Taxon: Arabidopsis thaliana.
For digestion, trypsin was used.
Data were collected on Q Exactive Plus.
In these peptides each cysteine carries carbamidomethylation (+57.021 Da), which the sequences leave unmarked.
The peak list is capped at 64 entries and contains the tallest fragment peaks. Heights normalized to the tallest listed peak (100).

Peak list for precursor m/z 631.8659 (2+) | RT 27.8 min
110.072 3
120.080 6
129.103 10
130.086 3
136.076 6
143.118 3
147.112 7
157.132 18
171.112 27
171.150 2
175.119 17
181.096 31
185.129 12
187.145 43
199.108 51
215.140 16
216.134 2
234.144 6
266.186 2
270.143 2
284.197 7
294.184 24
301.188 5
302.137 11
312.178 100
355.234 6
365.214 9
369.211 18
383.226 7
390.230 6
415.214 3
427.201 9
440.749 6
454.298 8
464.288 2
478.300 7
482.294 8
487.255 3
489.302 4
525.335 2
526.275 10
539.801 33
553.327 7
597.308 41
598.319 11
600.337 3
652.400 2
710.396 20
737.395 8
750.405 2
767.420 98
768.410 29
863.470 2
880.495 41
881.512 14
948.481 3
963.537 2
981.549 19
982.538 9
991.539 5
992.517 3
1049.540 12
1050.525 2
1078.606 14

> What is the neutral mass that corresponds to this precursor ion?
1261.717 Da; that is (m/z − 1.00728) times 2.

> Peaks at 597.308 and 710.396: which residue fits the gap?
The spacing comes out at 113.088. That corresponds to leucine or isoleucine (L/I), residue mass 113.084.

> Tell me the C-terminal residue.
Residue: arginine (R).

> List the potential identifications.
LAPTIGIAVDHR
Posterior probability: 99%
Lower-ranked matches: n/a

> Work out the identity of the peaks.
110.072: Imm-H | 143.118: int. IG-CO | 157.132: a2+ | 171.112: int. IG | 175.119: y1+ | 181.096: int. PT-H2O | 185.129: b2+ | 187.145: int. TI-CO | 199.108: int. PT | 215.140: int. TI | 270.143: int. APT | 284.197: int. IGI | 312.178: y2+ | 355.234: a4+ | 365.214: b4-H2O+ | 369.211: int. PTIG | 383.226: b4+ | 427.201: y3+ | 440.749: y8++ | 478.300: b5-H2O+ | 482.294: int. PTIGI | 526.275: y4+ | 539.801: y10++ | 553.327: b6+ | 597.308: y5+ | 710.396: y6+ | 767.420: y7+ | 863.470: y8-NH3+ | 880.495: y8+ | 963.537: y9-H2O+ | 981.549: y9+ | 1078.606: y10+

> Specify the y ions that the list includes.
y1, y2, y3, y4, y5, y6, y7, y8, y9 and y10.

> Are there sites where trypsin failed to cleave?
No, none.